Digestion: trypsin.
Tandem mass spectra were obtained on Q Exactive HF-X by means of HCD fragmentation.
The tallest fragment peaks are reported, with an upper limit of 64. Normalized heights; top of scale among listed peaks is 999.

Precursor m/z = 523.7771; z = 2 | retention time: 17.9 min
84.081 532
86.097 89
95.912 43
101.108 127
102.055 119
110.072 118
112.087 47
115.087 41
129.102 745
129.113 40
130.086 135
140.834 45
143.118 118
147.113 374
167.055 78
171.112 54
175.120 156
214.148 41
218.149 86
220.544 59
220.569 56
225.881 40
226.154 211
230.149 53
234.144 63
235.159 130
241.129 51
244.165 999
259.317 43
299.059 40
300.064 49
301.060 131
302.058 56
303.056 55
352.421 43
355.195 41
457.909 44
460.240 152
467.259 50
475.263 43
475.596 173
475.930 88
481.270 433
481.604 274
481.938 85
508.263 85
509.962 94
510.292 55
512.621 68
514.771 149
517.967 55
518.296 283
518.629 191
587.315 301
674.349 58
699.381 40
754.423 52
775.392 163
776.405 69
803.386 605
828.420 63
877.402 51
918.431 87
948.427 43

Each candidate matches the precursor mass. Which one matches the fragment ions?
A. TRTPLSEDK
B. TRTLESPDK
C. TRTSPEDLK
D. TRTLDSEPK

TRTLDSEPK, listed as D. Series b and y, matched ions: 1 for A, 1 for B, 1 for C and 6 for D.

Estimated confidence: 0.99
Explained peaks:
ion	m/z
y1+	147.11
y2+	244.17
y4+	460.24
b5+	587.32
b6+	674.35
b7+	803.39
y1-H2O+	129.10
y1-NH3+	130.09
y2-H2O+	226.15
y3-H2O+	355.20
b2-NH3+	241.13
a7+	775.39
precursor-H2O++	514.77
K-NH3 immonium	84.08
L/I immonium	86.10
K immonium	101.11
E immonium	102.06
R-NH3 immonium	112.09
R immonium	129.11